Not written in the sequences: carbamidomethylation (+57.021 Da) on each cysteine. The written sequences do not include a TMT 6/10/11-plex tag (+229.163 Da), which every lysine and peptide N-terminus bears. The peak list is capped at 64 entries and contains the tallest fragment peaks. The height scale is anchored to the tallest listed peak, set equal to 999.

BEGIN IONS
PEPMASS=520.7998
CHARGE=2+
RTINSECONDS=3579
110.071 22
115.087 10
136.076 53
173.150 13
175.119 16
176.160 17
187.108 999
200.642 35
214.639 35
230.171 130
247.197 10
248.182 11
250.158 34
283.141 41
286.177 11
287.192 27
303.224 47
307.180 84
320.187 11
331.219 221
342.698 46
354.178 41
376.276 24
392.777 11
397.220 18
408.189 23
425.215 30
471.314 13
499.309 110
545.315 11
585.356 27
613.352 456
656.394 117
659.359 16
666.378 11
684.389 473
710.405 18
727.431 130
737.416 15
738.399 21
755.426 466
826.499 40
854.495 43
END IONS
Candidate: TPANAAVPA (99%)
Chemical formula: C43[13C]4H78N11[15N]O14
Error: -1.4 ppm
Cleavages seen: 6 of 8
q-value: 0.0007
Protein match: Pyruvate decarboxylase isozyme 1 (PDC1, P06169)
Residues: 353-361
Organism: Saccharomyces cerevisiae
Observed mass: 1039.585 Da
Residues whose order the peaks leave open: P2-A3, P8-A9
Fragment ions: y2 = 187.11, y3 = 286.18, b1 = 331.22, b3 = 499.31, b4 = 613.35, b5 = 684.39, b6 = 755.43, b7 = 854.50, b5-H2O = 666.38, b6-H2O = 737.42, b6-NH3 = 738.40, a1 = 303.22, a3 = 471.31, a4 = 585.36, a5 = 656.39, a6 = 727.43, a7 = 826.50, PAN internal = 283.14, PANA internal = 354.18, PANAA internal = 425.22, whole tag = 230.17

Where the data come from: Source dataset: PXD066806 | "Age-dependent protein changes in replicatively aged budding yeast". Taxonomy: Saccharomyces cerevisiae. Conditions of this sample: strain: BY4743 (diploid); material: isolated nuclei. Proteins were subjected to digestion with trypsin. The instrument was Q Exactive.